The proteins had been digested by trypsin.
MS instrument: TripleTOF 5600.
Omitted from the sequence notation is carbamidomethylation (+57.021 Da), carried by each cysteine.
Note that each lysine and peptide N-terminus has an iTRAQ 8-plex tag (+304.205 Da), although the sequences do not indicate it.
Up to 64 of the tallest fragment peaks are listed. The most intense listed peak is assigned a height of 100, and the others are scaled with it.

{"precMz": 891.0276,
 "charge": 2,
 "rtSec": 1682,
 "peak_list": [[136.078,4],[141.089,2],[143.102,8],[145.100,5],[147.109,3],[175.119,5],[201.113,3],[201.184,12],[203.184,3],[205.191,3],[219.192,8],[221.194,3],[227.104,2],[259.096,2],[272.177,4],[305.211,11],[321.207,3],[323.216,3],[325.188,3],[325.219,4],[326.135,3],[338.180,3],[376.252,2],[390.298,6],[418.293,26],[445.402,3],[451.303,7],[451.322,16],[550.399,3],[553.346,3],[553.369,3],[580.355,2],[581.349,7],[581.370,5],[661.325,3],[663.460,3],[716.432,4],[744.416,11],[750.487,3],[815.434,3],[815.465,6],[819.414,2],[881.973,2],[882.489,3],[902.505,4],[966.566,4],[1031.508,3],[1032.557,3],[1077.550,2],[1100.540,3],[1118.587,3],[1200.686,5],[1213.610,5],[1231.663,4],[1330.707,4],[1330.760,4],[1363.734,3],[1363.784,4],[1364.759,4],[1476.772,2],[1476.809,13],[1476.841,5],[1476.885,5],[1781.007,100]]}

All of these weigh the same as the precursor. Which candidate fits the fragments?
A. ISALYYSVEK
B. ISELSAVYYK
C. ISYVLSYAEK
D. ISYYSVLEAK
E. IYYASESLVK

Select E (IYYASESLVK).

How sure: confident
Interpreted peaks:
ion	m/z
y1	451.322
y2	550.399
y3	663.460
y6	966.566
y8	1200.686
y9	1363.734
b1	418.293
b2	581.370
b3	744.416
b4	815.465
b5	902.505
b7	1118.587
b8	1231.663
b9	1330.707
b7-H2O	1100.540
a1	390.298
a2	553.369
a3	716.432
p-NH3++	882.489
imm. Y	136.078